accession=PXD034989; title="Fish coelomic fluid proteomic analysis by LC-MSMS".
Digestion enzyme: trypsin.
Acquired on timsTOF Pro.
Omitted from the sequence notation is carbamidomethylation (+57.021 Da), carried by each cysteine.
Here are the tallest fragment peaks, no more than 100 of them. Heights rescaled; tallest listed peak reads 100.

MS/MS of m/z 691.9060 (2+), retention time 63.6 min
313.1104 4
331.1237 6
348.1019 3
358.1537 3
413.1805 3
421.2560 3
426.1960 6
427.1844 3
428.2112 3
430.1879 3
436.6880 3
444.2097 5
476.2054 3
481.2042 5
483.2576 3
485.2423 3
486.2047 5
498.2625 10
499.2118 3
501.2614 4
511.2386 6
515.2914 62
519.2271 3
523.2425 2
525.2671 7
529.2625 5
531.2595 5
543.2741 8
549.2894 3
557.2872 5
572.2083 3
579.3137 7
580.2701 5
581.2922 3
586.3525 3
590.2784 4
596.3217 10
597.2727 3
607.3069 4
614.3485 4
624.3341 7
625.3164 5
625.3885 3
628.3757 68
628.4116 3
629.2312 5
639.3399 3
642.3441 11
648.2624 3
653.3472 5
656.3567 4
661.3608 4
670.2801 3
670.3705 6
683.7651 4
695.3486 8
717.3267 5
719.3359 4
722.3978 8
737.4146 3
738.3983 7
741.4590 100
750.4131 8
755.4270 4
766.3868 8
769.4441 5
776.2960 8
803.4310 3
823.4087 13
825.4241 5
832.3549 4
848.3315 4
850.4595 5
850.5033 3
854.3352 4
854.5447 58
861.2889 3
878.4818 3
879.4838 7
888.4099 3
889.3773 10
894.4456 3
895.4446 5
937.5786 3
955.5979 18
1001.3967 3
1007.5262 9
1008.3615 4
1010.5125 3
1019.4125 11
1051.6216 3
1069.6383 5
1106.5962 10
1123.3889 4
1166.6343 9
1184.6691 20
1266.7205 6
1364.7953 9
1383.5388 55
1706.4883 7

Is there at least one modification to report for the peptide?
No reportable modification.

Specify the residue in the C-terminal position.
Arginine, i.e. R.

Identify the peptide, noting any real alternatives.
#1 VVDNTLILPSVGR	0.99

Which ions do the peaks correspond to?
331.1237 -> internal-DNT, 428.2112 -> b4, 444.2097 -> internal-DNTL, 498.2625 -> y5-NH3, 515.2914 -> y5, 529.2625 -> b5, 614.3485 -> a6, 624.3341 -> b6-H2O, 625.3164 -> b6-NH3, 628.3757 -> y6, 642.3441 -> b6, 737.4146 -> b7-H2O, 738.3983 -> b7-NH3, 741.4590 -> y7, 755.4270 -> b7, 850.5033 -> b8-H2O, 854.5447 -> y8, 937.5786 -> y9-H2O, 955.5979 -> y9, 1051.6216 -> y10-H2O, 1069.6383 -> y10, 1184.6691 -> y11

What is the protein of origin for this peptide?
Basement membrane-specific heparan sulfate proteoglycan core protein (LOC106567148, A0ABM3CQ94, Salmo salar), residues 2428 to 2440 (not unique: other genes encoding it, 1).

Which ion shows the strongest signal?
That's y7 at m/z 741.4590, in other words the last 7 residues (ILPSVGR), charge 1+.

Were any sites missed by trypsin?
No site was missed.